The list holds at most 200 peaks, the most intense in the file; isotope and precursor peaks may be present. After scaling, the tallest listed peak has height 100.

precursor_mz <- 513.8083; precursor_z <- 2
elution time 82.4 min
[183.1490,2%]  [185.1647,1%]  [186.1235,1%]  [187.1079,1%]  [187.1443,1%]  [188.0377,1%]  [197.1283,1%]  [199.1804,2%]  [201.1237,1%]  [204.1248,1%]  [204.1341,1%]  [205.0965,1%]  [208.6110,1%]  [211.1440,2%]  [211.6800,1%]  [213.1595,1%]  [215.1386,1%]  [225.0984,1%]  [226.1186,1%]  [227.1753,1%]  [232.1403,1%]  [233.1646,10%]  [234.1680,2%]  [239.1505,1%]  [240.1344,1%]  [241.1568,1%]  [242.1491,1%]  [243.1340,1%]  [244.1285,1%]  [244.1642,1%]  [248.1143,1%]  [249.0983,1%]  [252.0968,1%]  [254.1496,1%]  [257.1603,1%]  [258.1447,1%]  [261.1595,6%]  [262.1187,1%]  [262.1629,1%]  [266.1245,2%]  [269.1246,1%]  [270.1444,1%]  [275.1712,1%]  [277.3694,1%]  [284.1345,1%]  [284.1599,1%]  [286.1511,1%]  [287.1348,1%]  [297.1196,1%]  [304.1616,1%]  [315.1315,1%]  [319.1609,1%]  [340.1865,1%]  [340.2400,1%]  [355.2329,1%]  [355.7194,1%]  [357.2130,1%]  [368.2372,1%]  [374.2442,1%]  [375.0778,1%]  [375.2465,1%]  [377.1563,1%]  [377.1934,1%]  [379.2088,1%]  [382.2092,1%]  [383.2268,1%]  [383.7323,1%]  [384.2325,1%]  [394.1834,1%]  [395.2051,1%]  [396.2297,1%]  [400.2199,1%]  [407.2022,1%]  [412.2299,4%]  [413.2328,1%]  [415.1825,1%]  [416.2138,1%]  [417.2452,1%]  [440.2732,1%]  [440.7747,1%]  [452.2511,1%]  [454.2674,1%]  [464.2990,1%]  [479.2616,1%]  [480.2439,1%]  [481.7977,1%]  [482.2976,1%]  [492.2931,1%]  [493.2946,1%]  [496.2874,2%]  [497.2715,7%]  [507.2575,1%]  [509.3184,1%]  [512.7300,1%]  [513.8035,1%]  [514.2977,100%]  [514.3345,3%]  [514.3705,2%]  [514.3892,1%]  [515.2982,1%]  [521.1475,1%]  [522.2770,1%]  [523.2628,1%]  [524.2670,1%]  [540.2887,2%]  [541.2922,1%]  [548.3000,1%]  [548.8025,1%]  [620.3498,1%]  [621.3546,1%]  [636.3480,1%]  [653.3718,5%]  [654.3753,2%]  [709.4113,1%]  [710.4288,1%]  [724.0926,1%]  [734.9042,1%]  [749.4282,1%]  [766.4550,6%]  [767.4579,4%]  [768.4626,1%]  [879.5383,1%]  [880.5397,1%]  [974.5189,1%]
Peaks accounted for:
mz,ion
199.1804,internal LI-28
227.1753,internal LI
233.1646,a2
234.1680,a2 isotope
242.1491,internal IQ
257.1603,y2-18
258.1447,y2-17
261.1595,b2
262.1629,b2 isotope
266.1245,internal QH
275.1712,y2
355.2329,internal IIQ
374.2442,b3
375.2465,b3 isotope
379.2088,internal IQH
383.7323,y6^2
384.2325,y6^2 isotope
394.1834,internal QHQ
395.2051,y3-17
412.2299,y3
413.2328,y3 isotope
440.2732,y7^2
440.7747,y7^2 isotope
492.2931,internal IIQH
493.2946,internal IIQH isotope
522.2770,y4-18
523.2628,y4-17
524.2670,y4-17 isotope
540.2887,y4
541.2922,y4 isotope
636.3480,y5-17
653.3718,y5
654.3753,y5 isotope
749.4282,y6-17
766.4550,y6
767.4579,y6 isotope
768.4626,y6 2nd isotope
879.5383,y7
880.5397,y7 isotope
Top hit: FLIIQHQK
Reliability: 99%
Alternative assignments: none
Mods: none
Molecular formula: C49H79N13O11
Monoisotopic mass: 1025.6022 Da
Bond coverage: 6 of 7
From protein: Ribosomal protein L11 methyltransferase (prmA, Q8KG70)
Precursor neutral mass: 1025.602 Da
Order not shown by the fragments: Q7-K8

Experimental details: Species: Chlorobaculum tepidum TLS. Digestion was done with trypsin. The fragments were produced by HCD.